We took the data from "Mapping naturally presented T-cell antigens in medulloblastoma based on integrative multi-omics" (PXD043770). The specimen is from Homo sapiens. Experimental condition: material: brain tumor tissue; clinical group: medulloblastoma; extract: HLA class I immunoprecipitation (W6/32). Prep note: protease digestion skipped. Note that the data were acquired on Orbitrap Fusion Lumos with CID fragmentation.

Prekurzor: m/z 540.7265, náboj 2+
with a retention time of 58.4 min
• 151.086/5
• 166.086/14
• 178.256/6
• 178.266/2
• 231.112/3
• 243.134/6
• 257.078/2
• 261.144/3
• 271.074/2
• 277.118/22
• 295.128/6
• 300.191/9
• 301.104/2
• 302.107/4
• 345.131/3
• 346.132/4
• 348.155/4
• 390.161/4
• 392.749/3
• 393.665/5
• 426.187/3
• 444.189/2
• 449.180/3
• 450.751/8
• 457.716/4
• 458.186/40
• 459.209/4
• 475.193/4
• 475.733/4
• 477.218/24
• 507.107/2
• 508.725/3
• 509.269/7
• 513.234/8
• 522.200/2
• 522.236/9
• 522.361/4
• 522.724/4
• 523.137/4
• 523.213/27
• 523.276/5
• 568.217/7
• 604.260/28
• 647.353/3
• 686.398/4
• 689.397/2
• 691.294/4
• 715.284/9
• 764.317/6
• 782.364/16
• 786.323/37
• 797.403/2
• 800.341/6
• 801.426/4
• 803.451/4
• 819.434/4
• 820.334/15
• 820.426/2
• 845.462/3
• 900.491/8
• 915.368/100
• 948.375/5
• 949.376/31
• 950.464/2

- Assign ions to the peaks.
  166.09 -> y1, 277.12 -> y2-H2O, 295.13 -> y2, 348.16 -> y3-H2O, 393.67 -> b7^2, 449.18 -> b8-H2O^2, 458.19 -> b8^2, 508.73 -> prec-CH4SO^2, 513.23 -> y4, 568.22 -> b5, 715.28 -> b6, 786.32 -> b7, 915.37 -> b8

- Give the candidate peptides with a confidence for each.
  {"DPHAM(+15.99)FAEF": "99%"}